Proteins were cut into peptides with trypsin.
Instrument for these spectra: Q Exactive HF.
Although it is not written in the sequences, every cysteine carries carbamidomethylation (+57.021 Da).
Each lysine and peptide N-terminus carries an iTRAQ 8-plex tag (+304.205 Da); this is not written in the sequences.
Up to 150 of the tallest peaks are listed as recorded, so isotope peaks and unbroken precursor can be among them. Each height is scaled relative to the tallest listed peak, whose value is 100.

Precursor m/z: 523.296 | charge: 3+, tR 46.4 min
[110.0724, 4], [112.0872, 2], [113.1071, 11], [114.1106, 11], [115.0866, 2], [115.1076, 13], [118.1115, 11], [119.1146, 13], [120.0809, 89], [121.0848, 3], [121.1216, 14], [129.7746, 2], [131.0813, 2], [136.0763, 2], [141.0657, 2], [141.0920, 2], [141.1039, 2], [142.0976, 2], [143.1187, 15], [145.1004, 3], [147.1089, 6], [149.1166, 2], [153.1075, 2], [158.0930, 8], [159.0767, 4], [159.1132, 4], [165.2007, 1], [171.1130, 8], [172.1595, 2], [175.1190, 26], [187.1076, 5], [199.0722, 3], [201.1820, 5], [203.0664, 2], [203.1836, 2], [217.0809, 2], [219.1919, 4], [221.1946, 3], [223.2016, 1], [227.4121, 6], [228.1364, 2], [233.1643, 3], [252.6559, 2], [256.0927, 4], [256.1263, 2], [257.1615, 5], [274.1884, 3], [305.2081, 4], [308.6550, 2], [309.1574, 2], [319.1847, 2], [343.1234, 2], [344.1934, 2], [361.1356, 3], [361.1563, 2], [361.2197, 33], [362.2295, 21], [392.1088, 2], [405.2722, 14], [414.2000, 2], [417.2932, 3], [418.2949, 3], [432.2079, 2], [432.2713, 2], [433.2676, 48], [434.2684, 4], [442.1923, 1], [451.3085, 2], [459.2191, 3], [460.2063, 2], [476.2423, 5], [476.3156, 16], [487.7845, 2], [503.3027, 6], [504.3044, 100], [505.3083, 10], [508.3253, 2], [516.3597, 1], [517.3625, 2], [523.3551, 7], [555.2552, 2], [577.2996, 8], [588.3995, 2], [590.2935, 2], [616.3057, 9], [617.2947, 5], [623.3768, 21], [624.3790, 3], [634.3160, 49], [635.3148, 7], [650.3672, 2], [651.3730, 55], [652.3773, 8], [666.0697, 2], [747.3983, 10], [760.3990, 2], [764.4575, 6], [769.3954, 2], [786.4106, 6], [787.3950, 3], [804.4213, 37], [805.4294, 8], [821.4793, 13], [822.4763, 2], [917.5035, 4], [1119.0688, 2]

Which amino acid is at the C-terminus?
Arginine (R).

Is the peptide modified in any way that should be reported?
The answer is no.

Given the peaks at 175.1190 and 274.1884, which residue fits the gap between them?
Gap: 99.0694 | Match: valine (V) | Residue mass: 99.0684

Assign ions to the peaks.
504.30: b3, 651.37: b4, 634.32: y6, 433.27: b2, 804.42: y8, 361.22: y3, 175.12: y1, 623.38: a4, 362.23: b1, 476.32: a3, 143.12: internal LG-CO, 405.27: a2, 121.12: reporter, 115.11: reporter, 821.48: b6, 119.11: reporter, 118.11: reporter, 114.11: reporter, 113.11: reporter, 747.40: y7, 505.31: b3 13C, 616.31: y6-H2O, 577.30: y5, 652.38: b4 13C, 805.43: y8 13C, 158.09: y1-NH3, 171.11: internal LG, 635.31: y6 13C, 764.46: b5, 786.41: y8-H2O, 476.24: y4, 257.16: y2-NH3, 187.11: internal SV, 617.29: y6-NH3, 159.11: internal SV-CO, 434.27: b2 13C, 159.08: internal GT, 917.50: y9, 274.19: y2, 361.14: internal GTDS, 624.38: a4 13C, 787.40: y8-NH3, 459.22: y4-NH3, 199.07: internal TD-H2O, 308.66: y6-H2O^2, 141.07: internal GT-H2O, 131.08: internal GT-CO, 822.48: b6 13C, 344.19: y3-NH3, 112.09: Imm-R-NH3, 203.07: internal DS, 217.08: internal TD, 309.16: y6-H2O^2 13C

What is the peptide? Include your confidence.
1. GAAFLGLGTDSVR (0.99)

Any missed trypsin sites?
Missed cleavages: none.

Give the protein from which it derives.
Cysteine sulfinic acid decarboxylase (A0A8C2RK48), residues 197 to 209 (not unique: other genes encoding it, 2).

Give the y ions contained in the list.
y1, y2, y3, y4, y5, y6, y7, y8 and y9.

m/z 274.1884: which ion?
m/z 274.1884 is y2: the last 2 residues (VR), charge 1+.